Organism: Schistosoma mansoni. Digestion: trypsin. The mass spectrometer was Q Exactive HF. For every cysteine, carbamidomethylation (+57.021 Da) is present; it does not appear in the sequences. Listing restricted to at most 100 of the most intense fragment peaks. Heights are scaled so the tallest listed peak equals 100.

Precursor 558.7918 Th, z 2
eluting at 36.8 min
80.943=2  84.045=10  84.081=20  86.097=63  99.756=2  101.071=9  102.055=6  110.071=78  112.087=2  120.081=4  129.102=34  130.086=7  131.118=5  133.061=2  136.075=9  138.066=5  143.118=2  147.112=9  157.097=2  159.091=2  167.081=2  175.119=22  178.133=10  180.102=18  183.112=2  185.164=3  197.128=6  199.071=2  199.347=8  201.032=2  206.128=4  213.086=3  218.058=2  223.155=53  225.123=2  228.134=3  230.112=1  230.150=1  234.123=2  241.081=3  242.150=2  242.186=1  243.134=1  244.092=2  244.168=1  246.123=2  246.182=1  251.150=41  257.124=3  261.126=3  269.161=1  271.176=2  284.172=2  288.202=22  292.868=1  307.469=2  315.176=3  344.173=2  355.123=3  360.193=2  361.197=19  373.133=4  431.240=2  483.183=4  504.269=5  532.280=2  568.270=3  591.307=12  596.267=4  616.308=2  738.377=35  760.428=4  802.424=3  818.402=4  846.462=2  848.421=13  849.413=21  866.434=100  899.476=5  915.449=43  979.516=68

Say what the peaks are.
175.119  y1
288.202  y2
591.307  y5
738.377  y6
866.434  y7
979.516  y8
251.150  b2
271.176  y2-17
848.421  y7-18
849.413  y7-17
361.197  b3-18
223.155  a2
225.123  int(EL-18)
242.150  int(LQ)
243.134  int(EL)
84.045  immonium E-18
86.097  immonium L/I
101.071  immonium Q
102.055  immonium E
110.071  immonium H
112.087  immonium R-17
120.081  immonium F

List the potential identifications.
HLQFSSELR - 99%

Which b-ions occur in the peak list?
b2.

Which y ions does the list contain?
y1, y2, y5, y6, y7 and y8.

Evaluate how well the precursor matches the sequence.
Since the calculated m/z is 558.7935, the error works out to -3.0 ppm.

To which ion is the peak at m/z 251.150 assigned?
Ion b2 is the peak at m/z 251.150: the first 2 residues (HL), charge 1+.